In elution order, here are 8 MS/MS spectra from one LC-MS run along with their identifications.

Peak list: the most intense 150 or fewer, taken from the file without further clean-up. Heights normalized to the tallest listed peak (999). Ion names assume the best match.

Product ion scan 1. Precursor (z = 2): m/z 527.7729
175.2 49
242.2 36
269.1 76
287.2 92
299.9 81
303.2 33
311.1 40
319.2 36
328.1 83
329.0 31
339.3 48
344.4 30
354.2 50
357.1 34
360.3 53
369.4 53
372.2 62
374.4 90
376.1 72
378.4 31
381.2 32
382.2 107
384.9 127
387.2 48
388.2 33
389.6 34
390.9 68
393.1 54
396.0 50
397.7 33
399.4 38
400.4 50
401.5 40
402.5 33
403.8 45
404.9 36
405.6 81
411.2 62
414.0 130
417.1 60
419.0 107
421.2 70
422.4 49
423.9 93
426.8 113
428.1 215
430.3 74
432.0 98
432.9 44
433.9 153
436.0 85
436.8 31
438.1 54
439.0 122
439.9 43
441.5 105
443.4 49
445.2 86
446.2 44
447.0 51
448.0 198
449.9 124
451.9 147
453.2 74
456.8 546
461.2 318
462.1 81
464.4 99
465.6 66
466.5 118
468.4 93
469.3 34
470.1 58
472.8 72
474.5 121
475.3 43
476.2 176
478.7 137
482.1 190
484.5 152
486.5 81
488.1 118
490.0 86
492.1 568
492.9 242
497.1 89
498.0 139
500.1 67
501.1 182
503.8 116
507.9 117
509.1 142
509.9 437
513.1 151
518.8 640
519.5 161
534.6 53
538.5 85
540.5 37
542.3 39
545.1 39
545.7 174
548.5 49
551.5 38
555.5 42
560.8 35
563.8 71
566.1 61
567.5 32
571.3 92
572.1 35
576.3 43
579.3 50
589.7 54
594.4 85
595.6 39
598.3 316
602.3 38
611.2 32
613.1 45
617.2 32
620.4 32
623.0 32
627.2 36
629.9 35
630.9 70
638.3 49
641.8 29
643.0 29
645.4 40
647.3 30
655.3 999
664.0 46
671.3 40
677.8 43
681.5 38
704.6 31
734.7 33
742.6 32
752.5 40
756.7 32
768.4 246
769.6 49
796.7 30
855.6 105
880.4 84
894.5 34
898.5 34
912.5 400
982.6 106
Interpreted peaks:
- 655.3: y6+
- 518.8: p-H2O++
- 492.1: y10++
- 456.8: y9++
- 912.5: y9+
- 461.2: y4+
- 598.3: y5+
- 768.4: y7+
- 384.9: y7++
- 382.2: b5-H2O+
- 855.6: y8+
- 287.2: b4+
- 594.4: b7+
- 880.4: b10+
- 299.9: y5++
- 462.1: y4+ iso1
- 269.1: b4-H2O+
- 638.3: y6-NH3+
- 175.2: y1+
- 769.6: y7+ iso1
- 576.3: b7-H2O+
- 752.5: b9+
- 894.5: y9-H2O+
- 303.2: y2+
Candidate: AAGSLGHSAQR (prob. 0.99)
Cleavages seen: 9 of 10

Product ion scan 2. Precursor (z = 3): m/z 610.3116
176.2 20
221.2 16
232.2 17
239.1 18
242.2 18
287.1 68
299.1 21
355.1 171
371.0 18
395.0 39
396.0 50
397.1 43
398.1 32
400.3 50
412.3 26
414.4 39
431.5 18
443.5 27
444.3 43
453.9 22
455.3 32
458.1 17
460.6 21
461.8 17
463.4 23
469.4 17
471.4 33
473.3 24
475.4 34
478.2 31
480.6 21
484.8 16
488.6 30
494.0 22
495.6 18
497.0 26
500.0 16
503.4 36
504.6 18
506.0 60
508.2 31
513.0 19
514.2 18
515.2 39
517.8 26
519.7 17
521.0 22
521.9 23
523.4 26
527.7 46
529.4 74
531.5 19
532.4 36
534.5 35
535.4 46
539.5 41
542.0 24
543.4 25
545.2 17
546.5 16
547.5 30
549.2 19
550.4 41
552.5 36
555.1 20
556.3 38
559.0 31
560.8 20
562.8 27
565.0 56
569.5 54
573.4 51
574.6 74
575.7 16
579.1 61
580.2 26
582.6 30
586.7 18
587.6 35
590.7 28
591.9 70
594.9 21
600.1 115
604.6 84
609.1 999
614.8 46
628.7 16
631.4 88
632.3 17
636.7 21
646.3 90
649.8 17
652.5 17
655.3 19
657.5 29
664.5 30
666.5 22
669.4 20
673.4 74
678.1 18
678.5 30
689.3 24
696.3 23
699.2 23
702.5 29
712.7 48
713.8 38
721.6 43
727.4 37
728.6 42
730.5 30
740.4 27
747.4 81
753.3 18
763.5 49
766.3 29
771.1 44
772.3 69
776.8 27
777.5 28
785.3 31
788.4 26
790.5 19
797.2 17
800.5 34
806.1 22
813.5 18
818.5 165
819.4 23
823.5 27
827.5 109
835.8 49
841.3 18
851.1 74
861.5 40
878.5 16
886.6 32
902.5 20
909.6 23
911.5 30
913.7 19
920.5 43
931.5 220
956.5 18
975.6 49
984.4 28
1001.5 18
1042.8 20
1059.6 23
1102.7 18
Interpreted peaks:
- 604.6: p-H2O+++
- 529.4: b9++
- 851.1: y16++
- 673.4: y7+
- 772.3: y8+
- 579.1: b10++
- 506.0: y10++
- 771.1: y15++
- 721.6: y14++
- 920.5: b8+
- 503.4: y5+
- 455.3: y9++
- 657.5: y13++
- 777.5: b15++
- 909.6: y9+
Candidate: KC(+57.02)VQSTDTHVAVAGVEK (prob. 0.99)
Cleavages seen: 10 of 16

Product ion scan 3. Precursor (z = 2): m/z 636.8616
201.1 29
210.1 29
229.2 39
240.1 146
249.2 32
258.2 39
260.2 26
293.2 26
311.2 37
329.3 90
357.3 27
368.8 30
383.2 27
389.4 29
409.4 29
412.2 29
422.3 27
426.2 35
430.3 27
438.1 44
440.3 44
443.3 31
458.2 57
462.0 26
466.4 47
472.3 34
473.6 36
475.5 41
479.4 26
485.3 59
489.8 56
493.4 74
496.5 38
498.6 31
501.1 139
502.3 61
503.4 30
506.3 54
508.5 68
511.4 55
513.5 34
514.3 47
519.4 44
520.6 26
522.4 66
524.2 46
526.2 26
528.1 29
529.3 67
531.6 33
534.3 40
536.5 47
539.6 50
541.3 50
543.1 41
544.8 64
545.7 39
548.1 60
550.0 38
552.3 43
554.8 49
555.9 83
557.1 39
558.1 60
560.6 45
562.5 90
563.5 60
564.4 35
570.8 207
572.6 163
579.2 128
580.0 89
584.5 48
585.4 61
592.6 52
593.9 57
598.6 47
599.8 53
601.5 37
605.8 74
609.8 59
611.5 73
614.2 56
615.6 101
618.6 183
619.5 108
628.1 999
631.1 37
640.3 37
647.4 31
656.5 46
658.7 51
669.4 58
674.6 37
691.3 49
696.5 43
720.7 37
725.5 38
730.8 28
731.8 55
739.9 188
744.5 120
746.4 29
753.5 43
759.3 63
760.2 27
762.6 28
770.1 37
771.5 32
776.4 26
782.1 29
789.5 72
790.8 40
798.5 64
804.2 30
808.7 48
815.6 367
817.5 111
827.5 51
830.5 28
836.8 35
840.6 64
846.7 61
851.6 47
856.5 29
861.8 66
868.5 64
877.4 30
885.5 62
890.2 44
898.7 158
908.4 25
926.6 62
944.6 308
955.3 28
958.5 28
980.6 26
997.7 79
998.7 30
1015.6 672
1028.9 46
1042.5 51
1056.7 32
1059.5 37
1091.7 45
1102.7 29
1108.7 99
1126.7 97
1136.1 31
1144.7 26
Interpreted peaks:
- 628.1: p-H2O++
- 1015.6: y9+
- 815.6: y7+
- 944.6: y8+
- 572.6: y10++
- 240.1: b2-H2O+
- 744.5: y6+
- 615.6: y5+
- 1108.7: b10-H2O+
- 1126.7: b10+
- 329.3: b3+
- 529.3: b5+
- 885.5: b8+
- 926.6: y8-H2O+
- 458.2: b4+
- 440.3: b4-H2O+
- 753.5: b7-H2O+
- 258.2: b2+
- 640.3: b6-H2O+
- 771.5: b7+
- 260.2: y2+
Candidate: EKAEAELNKLK (prob. 0.99)
Cleavages seen: 10 of 10

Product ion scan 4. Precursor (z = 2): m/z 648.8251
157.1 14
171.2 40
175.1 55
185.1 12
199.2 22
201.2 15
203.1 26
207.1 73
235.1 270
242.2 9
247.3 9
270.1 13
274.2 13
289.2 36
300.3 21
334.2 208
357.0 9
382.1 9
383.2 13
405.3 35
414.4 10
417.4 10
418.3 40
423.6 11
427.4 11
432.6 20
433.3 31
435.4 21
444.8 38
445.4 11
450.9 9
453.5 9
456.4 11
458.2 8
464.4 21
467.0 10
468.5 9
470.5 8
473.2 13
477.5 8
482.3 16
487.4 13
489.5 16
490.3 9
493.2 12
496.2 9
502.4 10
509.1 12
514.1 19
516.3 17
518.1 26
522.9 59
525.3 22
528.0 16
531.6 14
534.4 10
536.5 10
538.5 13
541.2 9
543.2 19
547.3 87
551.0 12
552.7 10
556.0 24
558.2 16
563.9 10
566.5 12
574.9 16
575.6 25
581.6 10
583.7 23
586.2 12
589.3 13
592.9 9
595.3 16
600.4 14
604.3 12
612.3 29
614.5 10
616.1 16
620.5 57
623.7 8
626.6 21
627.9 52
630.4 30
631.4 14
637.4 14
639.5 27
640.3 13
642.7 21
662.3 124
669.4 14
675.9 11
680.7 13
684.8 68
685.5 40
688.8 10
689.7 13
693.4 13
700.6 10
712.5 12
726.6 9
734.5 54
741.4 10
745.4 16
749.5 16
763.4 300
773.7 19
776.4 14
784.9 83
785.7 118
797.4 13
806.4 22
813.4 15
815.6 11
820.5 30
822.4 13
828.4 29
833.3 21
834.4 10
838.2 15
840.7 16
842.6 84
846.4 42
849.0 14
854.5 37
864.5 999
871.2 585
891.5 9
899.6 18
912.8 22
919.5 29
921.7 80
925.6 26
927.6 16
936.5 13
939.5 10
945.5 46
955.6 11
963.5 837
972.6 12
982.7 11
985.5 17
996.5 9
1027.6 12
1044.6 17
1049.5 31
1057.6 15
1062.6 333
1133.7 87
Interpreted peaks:
- 864.5: y8+
- 963.5: y9+
- 1062.6: y10+
- 763.4: y7+
- 235.1: b2+
- 334.2: b3+
- 662.3: y6+
- 547.3: y5+
- 1133.7: y11+
- 207.1: a2+
- 175.1: y1+
- 945.5: y9-H2O+
- 846.4: y8-H2O+
- 418.3: y4+
- 405.3: a4+
- 433.3: b4+
Candidate: YAVVTTDETAAR (prob. 0.99)
Cleavages seen: 9 of 11

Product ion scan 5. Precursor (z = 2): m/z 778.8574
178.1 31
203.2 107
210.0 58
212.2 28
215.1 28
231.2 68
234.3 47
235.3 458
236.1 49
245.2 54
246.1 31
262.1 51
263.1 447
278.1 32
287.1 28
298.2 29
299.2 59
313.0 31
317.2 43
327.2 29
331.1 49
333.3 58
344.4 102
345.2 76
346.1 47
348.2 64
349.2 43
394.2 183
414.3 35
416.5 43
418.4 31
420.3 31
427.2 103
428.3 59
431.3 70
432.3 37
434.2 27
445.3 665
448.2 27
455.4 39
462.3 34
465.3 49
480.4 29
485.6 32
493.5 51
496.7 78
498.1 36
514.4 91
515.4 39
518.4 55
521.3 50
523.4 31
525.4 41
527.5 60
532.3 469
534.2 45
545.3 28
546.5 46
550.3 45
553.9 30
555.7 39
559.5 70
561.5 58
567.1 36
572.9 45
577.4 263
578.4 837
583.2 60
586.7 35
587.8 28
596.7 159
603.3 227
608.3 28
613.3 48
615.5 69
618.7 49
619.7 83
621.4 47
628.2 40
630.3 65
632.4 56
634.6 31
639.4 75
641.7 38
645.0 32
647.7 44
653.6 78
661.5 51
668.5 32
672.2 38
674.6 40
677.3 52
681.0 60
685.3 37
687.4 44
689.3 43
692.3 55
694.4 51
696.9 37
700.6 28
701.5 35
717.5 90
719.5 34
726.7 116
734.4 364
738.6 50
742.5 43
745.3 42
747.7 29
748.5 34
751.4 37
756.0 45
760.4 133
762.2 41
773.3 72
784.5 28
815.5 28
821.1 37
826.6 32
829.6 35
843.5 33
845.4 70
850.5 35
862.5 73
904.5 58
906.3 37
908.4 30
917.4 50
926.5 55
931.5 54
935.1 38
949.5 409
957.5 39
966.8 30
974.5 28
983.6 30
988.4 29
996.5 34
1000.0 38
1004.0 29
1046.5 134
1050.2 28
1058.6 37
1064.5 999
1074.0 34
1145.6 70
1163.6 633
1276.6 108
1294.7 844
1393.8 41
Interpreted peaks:
- 1064.5: y10+
- 1294.7: y12+
- 445.3: y4+
- 1163.6: y11+
- 532.3: y5+
- 235.3: a2+
- 263.1: b2+
- 949.5: y9+
- 734.4: y7+
- 603.3: y6+
- 394.2: b3+
- 1046.5: y10-H2O+
- 1276.6: y12-H2O+
- 427.2: y4-H2O+
- 514.4: y5-H2O+
- 717.5: y7-NH3+
- 862.5: y8+
- 845.4: y8-NH3+
- 348.2: y3+
- 931.5: y9-H2O+
- 245.2: b2-H2O+
- 677.3: b6-H2O+
- 465.3: a4+
- 608.3: b5+
Candidate: YVMVDSQMASPNSK (prob. 0.99)
Cleavages seen: 10 of 13

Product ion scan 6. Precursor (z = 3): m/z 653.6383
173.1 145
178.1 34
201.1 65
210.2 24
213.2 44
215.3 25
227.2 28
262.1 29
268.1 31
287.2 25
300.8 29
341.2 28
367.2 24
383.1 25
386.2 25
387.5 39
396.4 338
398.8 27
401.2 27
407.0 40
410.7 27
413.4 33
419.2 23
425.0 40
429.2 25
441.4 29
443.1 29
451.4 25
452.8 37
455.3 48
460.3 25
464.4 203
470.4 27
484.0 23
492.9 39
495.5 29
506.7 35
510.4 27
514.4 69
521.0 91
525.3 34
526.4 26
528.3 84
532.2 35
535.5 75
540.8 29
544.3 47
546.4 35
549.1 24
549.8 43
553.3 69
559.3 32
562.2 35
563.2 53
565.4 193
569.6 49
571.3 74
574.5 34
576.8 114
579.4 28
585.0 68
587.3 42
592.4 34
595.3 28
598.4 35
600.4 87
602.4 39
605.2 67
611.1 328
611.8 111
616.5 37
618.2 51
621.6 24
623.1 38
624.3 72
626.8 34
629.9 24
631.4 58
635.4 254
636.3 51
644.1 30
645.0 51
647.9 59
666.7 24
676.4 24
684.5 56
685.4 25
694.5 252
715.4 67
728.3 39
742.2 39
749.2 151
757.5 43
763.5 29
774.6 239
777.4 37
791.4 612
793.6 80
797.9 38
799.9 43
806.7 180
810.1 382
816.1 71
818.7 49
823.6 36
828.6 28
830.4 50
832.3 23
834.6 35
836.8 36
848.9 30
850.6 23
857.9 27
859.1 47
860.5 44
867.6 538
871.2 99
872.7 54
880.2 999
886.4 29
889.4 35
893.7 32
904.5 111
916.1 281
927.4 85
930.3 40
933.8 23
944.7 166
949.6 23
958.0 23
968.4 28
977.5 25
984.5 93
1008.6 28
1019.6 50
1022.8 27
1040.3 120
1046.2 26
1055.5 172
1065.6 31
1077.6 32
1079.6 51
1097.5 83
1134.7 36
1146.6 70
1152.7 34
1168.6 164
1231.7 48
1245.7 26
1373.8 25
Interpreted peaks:
- 791.4: y7+
- 867.6: y15++
- 810.1: y14++
- 396.4: y7++
- 611.1: y16+++
- 916.1: y16++
- 694.5: y6+ or y12++
- 774.6: y13++
- 565.4: y5+
- 1055.5: b10+
- 944.7: y17++
- 1168.6: b11+
- 173.1: y3++
- 904.5: y8+
- 528.3: b10++
- 1019.6: y9+
- 1231.7: y11+
- 1134.7: y10+
- 341.2: b4+
- 676.4: y6-H2O+
Candidate: AGPDAC(+57.02)RPDDLPEGYGLR (prob. 0.99)
Cleavages seen: 12 of 17

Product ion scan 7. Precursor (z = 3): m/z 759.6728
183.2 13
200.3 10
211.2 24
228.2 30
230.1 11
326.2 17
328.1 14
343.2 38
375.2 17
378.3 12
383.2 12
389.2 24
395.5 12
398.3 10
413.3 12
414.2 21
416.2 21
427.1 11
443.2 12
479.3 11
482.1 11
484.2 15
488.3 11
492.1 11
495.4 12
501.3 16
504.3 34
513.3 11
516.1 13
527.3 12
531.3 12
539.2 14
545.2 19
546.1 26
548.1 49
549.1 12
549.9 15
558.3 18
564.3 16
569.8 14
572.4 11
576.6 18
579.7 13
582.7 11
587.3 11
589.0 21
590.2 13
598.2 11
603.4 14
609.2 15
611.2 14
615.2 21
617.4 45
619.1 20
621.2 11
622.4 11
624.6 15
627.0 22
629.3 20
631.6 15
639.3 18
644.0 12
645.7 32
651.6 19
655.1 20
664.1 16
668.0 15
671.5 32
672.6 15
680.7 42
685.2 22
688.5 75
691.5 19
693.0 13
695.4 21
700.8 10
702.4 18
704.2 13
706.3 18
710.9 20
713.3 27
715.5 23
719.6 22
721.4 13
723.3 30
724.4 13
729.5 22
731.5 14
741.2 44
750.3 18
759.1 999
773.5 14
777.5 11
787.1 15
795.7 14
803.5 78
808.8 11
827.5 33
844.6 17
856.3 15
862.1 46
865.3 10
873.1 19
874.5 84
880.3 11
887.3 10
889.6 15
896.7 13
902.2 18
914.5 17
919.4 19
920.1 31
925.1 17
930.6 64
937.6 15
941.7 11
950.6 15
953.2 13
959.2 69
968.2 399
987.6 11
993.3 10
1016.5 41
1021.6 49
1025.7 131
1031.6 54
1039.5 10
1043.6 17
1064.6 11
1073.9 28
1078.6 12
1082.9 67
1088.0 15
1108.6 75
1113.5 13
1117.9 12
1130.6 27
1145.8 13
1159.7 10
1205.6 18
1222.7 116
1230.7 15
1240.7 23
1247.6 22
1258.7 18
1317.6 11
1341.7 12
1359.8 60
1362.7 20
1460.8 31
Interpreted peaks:
- 968.2: y17++
- 1025.7: y18++
- 1222.7: y11+
- 874.5: y8+
- 803.5: y7+
- 1108.6: y10+
- 688.5: y6+
- 959.2: y17-H2O++
- 1082.9: y19++
- 1359.8: y12+
- 1021.6: y9+
- 862.1: y15++
- 617.4: y5+
- 680.7: y12++
- 343.2: b3+
- 504.3: y4+
- 1460.8: y13+
- 375.2: y3+
Candidate: LNDPDDFTHNSFADALEEAR (prob. 0.99)
Cleavages seen: 15 of 19

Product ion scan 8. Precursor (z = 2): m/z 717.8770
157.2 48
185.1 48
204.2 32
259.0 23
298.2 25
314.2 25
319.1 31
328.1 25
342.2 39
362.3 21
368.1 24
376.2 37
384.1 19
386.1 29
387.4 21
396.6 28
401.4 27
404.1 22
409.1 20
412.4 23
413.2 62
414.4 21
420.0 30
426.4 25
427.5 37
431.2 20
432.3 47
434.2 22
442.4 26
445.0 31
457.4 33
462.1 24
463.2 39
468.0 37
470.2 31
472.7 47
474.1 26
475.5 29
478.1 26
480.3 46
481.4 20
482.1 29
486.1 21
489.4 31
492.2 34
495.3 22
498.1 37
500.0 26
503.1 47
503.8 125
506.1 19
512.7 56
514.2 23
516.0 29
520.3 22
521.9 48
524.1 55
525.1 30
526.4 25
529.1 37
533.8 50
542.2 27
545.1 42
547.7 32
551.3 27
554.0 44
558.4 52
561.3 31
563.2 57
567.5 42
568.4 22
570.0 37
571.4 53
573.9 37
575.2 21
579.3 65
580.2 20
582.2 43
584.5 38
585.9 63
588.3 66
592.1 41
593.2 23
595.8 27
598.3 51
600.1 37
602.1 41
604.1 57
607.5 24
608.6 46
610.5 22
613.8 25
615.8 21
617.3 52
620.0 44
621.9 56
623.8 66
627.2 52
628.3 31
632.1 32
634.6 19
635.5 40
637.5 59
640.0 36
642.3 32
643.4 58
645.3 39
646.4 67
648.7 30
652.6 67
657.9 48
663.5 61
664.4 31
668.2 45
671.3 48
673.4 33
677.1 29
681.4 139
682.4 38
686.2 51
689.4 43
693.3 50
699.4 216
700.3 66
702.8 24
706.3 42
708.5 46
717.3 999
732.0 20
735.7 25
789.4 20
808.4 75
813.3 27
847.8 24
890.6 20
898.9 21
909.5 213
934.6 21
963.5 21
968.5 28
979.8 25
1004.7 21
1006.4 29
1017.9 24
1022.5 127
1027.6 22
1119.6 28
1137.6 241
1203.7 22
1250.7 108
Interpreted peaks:
- 1137.6: y10+
- 909.5: y8+
- 1022.5: y9+
- 1250.7: y11+
- 808.4: y7+
- 579.3: y5+
- 693.3: y6+
- 185.1: b2+
- 157.2: a2+
- 432.3: y4+
- 204.2: y2+
- 319.1: y3+
- 526.4: b5+
- 298.2: b3+
- 580.2: y5+ iso1
Candidate: ALLDLTDNFIDGK (prob. 0.99)
Cleavages seen: 10 of 12

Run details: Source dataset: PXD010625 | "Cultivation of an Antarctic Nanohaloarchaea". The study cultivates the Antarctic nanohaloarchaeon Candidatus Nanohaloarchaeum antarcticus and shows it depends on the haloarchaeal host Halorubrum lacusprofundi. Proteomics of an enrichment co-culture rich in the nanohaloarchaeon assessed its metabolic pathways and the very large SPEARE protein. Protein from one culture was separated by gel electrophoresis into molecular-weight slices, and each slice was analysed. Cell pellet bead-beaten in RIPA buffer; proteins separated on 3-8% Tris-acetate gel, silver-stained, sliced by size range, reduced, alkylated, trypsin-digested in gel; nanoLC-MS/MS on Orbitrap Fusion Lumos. The sample: run type: fraction series; organism: Candidatus Nanohaloarchaeum antarcticus with Halorubrum lacusprofundi (enrichment co-culture); material: cells (whole cell protein extract); extract: SDS-PAGE gel slice, in-gel trypsin digest; fraction: gel slice 175-315 kDa. Cleavage enzyme: trypsin. Instrument = Orbitrap Fusion Lumos. Expect fragment mass errors of up to 0.5 m/z.